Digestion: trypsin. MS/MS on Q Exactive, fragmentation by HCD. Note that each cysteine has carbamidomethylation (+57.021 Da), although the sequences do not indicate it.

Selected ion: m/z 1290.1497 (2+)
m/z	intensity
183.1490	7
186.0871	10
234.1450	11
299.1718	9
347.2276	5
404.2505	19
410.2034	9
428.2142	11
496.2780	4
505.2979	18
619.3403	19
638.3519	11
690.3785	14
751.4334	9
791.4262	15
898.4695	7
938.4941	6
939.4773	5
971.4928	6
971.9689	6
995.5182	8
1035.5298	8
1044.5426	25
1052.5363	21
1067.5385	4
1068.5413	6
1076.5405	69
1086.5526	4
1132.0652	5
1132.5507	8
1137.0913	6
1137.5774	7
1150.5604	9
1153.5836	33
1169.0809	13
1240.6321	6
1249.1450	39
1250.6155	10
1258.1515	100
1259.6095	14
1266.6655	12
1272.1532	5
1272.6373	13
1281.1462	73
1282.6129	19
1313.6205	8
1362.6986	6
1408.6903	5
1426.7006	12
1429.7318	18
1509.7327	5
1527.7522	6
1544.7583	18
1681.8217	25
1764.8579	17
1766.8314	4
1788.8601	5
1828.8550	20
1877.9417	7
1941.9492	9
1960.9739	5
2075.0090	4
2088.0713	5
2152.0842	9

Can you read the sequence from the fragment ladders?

The neutral mass is 2578.285 Da for the 2+ precursor at m/z 1290.1497.

y series, C-terminal end first, starting from the mass of water plus a proton (19.018):
y2 234.1450: +215.1272 = perhaps K + S (order unknown)
y3 347.2276: +113.0826 = L/I
y4 404.2505: +57.0229 = G
y5 505.2979: +101.0474 = T
y6 619.3403: +114.0424 = N
y7 690.3785: +71.0382 = A
y8 791.4262: +101.0477 = T
y9 938.4941: +147.0679 = F
y10 995.5182: +57.0241 = G
y11 1052.5363: +57.0181 = G
y12 1153.5836: +101.0473 = T
y13 1266.6655: +113.0819 = L/I
y14 1429.7318: +163.0663 = Y
y15 1544.7583: +115.0265 = D
y16 1681.8217: +137.0634 = H
y17 1828.8550: +147.0333 = M(+15.99)
y18 1941.9492: +113.0942 = L/I
y20 2152.0842: +210.1350 = perhaps L/I + P (order unknown)
Last y ion to whole peptide (MH+): 427.21 = residues not identified by this step

Starting from a proton (1.007), the b series reads from the N-terminus:
b(n) 428.2142: +427.2069 = residues not identified by this step
b(n) 638.3519: +210.1377 = perhaps L/I + P (order unknown)
b(n) 751.4334: +113.0815 = L/I
b(n) 898.4695: +147.0361 = M(+15.99)
b(n) 1035.5298: +137.0603 = H
b(n) 1150.5604: +115.0306 = D
b(n) 1313.6205: +163.0601 = Y
b(n) 1426.7006: +113.0801 = L/I
b(n) 1527.7522: +101.0516 = T
b(n) 1788.8601: +261.1079 = perhaps F + N (order unknown)

So far the sequence reads [427.2069][210.1377]LM[Oxidation]HDYLTGGFTANTGL[215.1272], with masses in place of the unread parts. Read L as L or I.

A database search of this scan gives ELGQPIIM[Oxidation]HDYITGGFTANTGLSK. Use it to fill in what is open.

The gap of 427.2069 is ELGQ, calculated 427.207.
The gap of 210.1377 is PI, calculated 210.137.
The gap of 215.1272 is SK, calculated 215.127.
Whole peptide: calculated 2578.274 Da, measured 2578.285.

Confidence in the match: 0.99
Interpreted peaks: prec-CH4SO^2 1258.1515 | prec-H2O^2 1281.1462 | y20^2 1076.5405 | y12 1153.5836 | y16 1681.8217 | y20-CH4SO^2 1044.5426 | y11 1052.5363 | y17 1828.8550 | y4 404.2505 | y6 619.3403 | y5 505.2979 | y14 1429.7318 | y15 1544.7583 | y17-CH4SO 1764.8579 | y8 791.4262 | y7 690.3785 | y22^2 1169.0809 | b12 1426.7006 | y13 1266.6655 | b4 428.2142 | y2 234.1450 | b6 638.3519 | GQ internal 186.0871 | LGQ internal 299.1718 | b10 1150.5604 | y20 2152.0842 | b4-H2O 410.2034 | y18 1941.9492 | b7 751.4334 | b9 1035.5298 | b11 1313.6205 | b10-H2O 1132.5507 | y10 995.5182 | b8 898.4695 | y18-CH4SO 1877.9417 | y9 938.4941 | b13 1527.7522 | b12-CH4SO 1362.6986 | b18-H2O^2 971.9689 | y21-NH3^2 1132.0652 | b16 1788.8601 | y3 347.2276 | b12-H2O 1408.6903 | b13-H2O 1509.7327 | y20-CH4SO 2088.0713 | y20-H2O^2 1067.5385 | b19 2075.0090 | b10-CH4SO 1086.5526